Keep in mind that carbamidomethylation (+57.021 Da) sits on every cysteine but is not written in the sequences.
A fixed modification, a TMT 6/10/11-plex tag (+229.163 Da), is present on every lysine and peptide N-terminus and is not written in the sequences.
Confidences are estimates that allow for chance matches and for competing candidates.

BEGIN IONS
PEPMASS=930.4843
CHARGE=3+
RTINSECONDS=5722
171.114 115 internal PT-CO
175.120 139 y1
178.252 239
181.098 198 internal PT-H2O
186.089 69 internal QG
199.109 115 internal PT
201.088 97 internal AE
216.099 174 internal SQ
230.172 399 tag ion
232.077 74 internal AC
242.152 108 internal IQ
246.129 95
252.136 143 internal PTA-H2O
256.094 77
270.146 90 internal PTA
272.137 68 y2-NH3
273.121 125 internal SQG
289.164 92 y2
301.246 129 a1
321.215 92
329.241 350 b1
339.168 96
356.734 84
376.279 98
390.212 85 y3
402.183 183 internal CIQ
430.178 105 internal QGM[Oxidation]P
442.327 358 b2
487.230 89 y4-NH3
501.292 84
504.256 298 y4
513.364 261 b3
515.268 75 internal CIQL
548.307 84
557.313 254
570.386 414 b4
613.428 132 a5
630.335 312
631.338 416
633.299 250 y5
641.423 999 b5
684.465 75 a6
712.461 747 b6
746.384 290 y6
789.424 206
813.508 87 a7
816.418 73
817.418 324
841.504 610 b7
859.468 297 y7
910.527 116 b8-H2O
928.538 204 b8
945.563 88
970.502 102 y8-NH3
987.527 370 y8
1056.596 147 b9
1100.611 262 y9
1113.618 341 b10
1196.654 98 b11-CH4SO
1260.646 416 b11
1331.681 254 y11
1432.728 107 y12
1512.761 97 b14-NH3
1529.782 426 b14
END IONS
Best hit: VIAGAAESQGM[Oxidation]PTACIQLLENTNR (high, 99%)
Modifications: oxidation on M11 | Elemental formula: C113[13C]4H198N33[15N]O40S2 | Theoretical neutral mass: 2788.4051 Da | Precursor error: +9.3 ppm | Share of listed intensity explained: 80% | From protein: Gamma-glutamyl phosphate reductase (proA, B8FUB6) | Observed mass: 2788.431 Da

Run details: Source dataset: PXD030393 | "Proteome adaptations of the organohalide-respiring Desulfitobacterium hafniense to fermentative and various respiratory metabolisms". The sample analysed here came from Desulfitobacterium hafniense DCB-2. Digestion of the proteins employed trypsin. Fragmentation by HCD; spectra measured on Orbitrap Fusion Lumos.